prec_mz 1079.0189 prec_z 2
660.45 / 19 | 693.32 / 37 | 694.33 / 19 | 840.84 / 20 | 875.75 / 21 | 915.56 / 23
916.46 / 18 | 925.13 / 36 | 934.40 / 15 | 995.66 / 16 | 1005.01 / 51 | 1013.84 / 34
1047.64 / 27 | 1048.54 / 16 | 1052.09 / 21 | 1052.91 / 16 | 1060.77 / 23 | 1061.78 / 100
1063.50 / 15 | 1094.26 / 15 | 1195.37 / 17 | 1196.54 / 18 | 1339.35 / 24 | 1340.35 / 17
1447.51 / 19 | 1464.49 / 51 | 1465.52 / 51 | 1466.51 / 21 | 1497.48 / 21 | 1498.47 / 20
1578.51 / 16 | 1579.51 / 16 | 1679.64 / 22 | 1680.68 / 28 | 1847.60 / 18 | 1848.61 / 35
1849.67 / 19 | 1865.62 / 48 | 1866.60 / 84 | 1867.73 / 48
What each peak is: b14 M+1 1465.52; b14 1464.49; b18 1865.62; y6 693.32; b16 M+1 1680.68; y12 1339.35; b16 1679.64; y14 1497.48; y14 M+1 1498.47; b6 660.45; y6 M+1 694.33; b14-NH3 1447.51; b18-H2O 1847.60; y12 M+1 1340.35; y10 1195.37; b15 1578.51; b15 M+1 1579.51; y8 934.40; y9 1094.26; b11 1063.50
Proposed peptides:
- LFLSQAGTGSTC(+57.02)QINTSVC(+57.02)L (confident)
Modified residues: carbamidomethylation on C12 and carbamidomethylation on C19; Theoretical neutral mass: 2156.0242 Da; Precursor mass error: -0.4 ppm; Explained intensity: 43%; Bonds covered: 9 of 19; Source protein: Delta-sarcoglycan (Sgcd, P82347); Neutral mass: 2156.023 Da; Stretches of unproven order: L1-A6, G7-T8, G9-S10, Q13-I14, S17-V18, C19-L20

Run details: Sample species: Mus musculus. Sample conditions: strain: C2C12; material: myoblast cells; treatment: APEX-galectin-1 proximity labeling; extract: streptavidin enrichment of biotinylated proteins. Protein cleavage by trypsin. Fragment spectra were generated by CID and measured on Orbitrap Fusion. MS2 resolution: low (0.5 m/z tolerance).